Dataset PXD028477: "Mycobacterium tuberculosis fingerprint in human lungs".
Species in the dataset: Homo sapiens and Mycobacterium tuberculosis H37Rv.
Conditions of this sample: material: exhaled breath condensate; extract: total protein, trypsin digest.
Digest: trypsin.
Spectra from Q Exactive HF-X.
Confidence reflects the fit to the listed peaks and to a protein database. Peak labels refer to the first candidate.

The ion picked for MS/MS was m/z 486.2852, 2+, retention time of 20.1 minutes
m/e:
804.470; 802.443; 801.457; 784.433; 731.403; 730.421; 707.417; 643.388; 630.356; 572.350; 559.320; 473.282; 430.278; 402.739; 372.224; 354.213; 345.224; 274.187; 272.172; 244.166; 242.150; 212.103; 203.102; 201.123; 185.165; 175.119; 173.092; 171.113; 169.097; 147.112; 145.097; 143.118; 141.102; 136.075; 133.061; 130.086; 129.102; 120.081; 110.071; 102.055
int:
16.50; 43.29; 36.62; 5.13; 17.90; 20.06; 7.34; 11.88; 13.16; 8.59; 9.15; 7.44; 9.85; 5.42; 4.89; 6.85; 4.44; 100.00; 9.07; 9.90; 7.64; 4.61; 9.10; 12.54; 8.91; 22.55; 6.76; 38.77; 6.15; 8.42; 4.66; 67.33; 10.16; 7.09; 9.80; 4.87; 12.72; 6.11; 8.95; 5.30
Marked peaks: 143.118 -> a2 | 171.113 -> b2 | 175.119 -> y1 | 242.150 -> b3 | 274.187 -> y2 | 345.224 -> y3 | 473.282 -> y4 | 572.350 -> y5 | 643.388 -> y6 | 730.421 -> y7 | 784.433 -> y8-NH3 | 801.457 -> y8
Putative IDs:
1) AVASAVQAVR, probability 0.99
Modified residues: none
Formula: C41H74N14O13
Calculated mass: 970.5560 Da
Error: -0.1 ppm
Bonds covered: 8 of 9
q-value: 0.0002
From protein: Conserved ATPase (Rv0435c, P96281)
Organism: Mycobacterium tuberculosis
Observed mass: 970.556 Da
Stretches of unproven order: A1-V2
Probably mixed in: AVATAEAIAR (2+), giving 430.278 -> y4 | 559.320 -> y5 | 630.356 -> y6 | 731.403 -> y7 | 802.443 -> y8